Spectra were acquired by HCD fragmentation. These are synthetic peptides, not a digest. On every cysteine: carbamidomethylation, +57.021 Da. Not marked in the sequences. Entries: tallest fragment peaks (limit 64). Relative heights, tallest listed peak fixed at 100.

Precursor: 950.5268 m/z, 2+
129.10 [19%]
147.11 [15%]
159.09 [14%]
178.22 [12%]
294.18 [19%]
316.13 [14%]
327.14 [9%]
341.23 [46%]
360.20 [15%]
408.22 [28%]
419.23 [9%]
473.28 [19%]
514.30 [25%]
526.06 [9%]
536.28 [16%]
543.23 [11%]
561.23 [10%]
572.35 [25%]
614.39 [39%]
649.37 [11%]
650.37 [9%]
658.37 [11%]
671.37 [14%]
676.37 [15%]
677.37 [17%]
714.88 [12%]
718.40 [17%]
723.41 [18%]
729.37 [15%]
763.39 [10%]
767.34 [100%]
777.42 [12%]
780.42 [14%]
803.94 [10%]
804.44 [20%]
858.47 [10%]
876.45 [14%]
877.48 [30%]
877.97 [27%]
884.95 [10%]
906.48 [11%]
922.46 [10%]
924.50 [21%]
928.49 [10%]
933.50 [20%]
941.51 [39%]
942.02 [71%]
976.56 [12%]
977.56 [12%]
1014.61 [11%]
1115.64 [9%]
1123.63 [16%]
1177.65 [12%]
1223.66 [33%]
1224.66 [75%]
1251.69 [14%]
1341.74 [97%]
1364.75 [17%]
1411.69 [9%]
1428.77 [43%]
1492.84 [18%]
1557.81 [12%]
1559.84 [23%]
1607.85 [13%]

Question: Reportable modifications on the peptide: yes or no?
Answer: The answer is no.

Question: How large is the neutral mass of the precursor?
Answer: M = (m/z − 1.00728) × 2 = 1899.039 Da.

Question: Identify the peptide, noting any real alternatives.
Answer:
- ALRPPTSPGVFGALQNFK (prob. 0.99)

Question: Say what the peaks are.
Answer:
y1-H2O	129.10
y1	147.11
y2	294.18
b3	341.23
y3	408.22
y4	536.28
y5	649.37
b7	723.41
y7	777.42
y15^2+	780.42
b16^2+	803.94
y16^2+	858.47
b9	877.48
y17-NH3^2+	906.48
y8	924.50
prec-H2O^2+	941.51
prec-NH3^2+	942.02
b10	976.56
b10 M+1	977.56
b11	1123.63
y11	1177.65
b13	1251.69
b14	1364.75
b15	1492.84
y15	1559.84

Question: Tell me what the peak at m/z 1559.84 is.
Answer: m/z 1559.84 is assigned as y15, that is, the last 15 residues (PPTSPGVFGALQNFK), charge 1+.

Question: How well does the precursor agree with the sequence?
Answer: The calculated m/z comes out at 950.5256, for an error of +1.3 ppm.